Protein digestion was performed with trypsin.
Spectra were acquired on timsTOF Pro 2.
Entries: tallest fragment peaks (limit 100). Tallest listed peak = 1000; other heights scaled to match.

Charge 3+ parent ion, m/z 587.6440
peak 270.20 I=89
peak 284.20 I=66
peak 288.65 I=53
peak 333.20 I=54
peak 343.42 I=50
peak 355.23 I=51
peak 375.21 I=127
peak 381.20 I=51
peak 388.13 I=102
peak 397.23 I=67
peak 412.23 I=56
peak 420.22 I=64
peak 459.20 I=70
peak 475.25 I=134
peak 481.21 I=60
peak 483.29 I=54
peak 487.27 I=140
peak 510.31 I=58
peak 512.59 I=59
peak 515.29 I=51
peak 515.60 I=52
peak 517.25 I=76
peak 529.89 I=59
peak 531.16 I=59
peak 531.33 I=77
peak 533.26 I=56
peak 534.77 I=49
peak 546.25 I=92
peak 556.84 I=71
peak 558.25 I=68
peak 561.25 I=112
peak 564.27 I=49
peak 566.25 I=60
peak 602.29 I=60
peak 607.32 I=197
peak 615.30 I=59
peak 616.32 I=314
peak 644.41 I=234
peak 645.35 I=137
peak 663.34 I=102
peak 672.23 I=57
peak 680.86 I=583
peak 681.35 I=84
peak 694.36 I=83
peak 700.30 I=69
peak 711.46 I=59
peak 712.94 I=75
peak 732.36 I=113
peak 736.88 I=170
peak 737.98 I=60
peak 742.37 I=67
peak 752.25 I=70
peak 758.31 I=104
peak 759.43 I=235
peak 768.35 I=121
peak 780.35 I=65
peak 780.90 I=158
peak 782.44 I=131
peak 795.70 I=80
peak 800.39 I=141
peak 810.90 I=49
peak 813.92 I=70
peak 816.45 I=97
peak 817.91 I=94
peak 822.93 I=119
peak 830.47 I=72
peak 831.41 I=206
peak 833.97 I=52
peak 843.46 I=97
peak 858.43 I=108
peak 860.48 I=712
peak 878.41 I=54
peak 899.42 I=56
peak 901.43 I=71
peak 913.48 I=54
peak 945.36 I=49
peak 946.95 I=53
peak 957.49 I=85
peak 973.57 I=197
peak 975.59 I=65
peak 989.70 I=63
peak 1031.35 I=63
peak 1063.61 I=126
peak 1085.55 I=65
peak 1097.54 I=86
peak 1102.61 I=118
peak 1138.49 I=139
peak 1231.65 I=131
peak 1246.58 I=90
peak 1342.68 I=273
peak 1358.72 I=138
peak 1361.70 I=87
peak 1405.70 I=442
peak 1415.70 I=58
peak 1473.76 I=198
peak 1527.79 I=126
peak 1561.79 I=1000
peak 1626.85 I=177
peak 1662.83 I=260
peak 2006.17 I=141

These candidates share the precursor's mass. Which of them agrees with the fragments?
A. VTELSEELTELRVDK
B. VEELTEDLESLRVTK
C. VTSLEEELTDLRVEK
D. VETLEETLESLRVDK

C, sequence VTSLEEELTDLRVEK.

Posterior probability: 0.99
Marked peaks: 388.13 = internal EEE | 531.33 = y4 | 607.32 = y10-H2O²⁺ | 616.32 = y10²⁺ | 644.41 = y5 | 759.43 = y6 | 780.90 = y13²⁺ | 822.93 = y14-NH3²⁺ | 843.46 = y7-NH3 | 860.48 = y7 | 973.57 = y8 | 1102.61 = y9 | 1231.65 = y10 | 1342.68 = y11-H2O | 1473.76 = y12